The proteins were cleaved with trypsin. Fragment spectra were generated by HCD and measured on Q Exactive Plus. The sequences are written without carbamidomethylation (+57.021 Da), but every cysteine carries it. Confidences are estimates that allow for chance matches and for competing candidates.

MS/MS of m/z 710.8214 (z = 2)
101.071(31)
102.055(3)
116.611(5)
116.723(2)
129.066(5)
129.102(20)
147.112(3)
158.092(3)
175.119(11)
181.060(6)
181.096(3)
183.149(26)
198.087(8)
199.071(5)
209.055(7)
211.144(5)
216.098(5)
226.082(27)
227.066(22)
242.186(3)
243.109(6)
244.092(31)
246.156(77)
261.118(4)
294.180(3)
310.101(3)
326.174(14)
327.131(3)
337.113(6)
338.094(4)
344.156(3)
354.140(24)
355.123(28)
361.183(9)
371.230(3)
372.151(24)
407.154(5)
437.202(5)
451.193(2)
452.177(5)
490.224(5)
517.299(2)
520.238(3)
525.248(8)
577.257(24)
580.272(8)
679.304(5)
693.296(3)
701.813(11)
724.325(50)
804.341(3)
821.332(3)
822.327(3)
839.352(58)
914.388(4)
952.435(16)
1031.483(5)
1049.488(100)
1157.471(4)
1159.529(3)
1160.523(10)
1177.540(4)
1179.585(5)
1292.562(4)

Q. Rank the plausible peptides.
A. QDQPIDFSEDAR
Certainty: firm

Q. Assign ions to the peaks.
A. 1049.488 is y9; 246.156 is y2; 839.352 is y7; 724.325 is y6; 101.071 is a1; 244.092 is b2; 355.123 is b3-NH3; 226.082 is b2-H2O; 183.149 is internal PI-CO; 372.151 is b3; 577.257 is y5; 354.140 is b3-H2O; 227.066 is b2-NH3; 952.435 is y8; 175.119 is y1; 701.813 is parent-H2O++; 1160.523 is y10-NH3; 361.183 is y3; 525.248 is y9++; 580.272 is y10-H2O++; 452.177 is b4-NH3; 211.144 is internal PI; 490.224 is y4; 679.304 is b6-H2O; 1031.483 is y9-H2O; 216.098 is a2; 914.388 is b8-NH3; 1177.540 is y10; 1157.471 is b10-H2O; 1292.562 is y11; 822.327 is y7-NH3; 344.156 is a3; 158.092 is y1-NH3; 1159.529 is y10-H2O; 102.055 is E immonium; 451.193 is b4-H2O